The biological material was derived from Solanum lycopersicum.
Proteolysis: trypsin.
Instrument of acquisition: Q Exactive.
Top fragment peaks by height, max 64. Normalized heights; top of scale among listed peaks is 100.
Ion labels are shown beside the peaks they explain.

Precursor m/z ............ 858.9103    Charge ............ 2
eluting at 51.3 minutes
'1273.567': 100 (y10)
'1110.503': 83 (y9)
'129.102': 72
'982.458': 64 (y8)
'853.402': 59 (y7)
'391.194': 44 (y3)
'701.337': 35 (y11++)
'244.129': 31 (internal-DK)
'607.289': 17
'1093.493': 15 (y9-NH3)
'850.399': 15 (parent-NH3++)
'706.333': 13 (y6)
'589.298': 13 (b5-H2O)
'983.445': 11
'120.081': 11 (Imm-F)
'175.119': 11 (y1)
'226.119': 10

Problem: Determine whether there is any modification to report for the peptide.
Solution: No reportable modification.

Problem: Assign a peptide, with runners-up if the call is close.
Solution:
- LSDKYQEFVTDSER	0.99

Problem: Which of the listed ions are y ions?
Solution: y1, y3, y6, y7, y8, y9, y10 and y11.